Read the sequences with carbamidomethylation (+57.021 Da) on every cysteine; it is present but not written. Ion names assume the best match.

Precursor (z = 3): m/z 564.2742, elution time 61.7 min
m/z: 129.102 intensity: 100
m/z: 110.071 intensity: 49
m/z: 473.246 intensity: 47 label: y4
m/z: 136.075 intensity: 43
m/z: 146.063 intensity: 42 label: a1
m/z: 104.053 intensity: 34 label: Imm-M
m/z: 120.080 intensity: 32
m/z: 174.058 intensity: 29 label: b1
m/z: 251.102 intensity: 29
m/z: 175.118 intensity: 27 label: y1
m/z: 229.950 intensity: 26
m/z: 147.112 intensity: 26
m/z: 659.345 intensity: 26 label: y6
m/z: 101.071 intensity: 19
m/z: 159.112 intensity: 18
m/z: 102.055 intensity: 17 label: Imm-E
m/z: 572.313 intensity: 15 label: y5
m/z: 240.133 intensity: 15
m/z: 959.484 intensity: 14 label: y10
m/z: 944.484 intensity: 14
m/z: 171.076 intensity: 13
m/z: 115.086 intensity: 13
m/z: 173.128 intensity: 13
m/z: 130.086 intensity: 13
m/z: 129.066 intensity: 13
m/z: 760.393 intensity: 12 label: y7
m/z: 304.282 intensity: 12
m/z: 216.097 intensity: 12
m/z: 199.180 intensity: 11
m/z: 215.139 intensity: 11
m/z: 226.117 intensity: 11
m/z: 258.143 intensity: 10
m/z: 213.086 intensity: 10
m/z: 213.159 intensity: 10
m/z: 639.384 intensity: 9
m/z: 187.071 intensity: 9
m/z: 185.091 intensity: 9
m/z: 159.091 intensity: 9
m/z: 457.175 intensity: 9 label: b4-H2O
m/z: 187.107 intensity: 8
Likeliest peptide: [+42.0106]-MDSVEKGAATSVSNPR (90%)
Elemental formula: C68H115N21O27S; Theoretical neutral mass: 1689.7992 Da; Matched intensity: 33%; Cleavages seen: 7 of 15; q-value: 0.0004; Order not fixed by the main ion series: D2-K6, G7-A9, S13-P15

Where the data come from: Sample source (organism): Homo sapiens. The sample: strain: HEK293T; material: cells, streptavidin pull-down of biotinylated proteins; treatment: biotin; dose: 500 µM biotin; time: 3 h biotin labelling; medium: DMEM with 10% fetal bovine serum. Enzyme: trypsin. Instrument: LTQ Orbitrap Velos; fragmentation: HCD.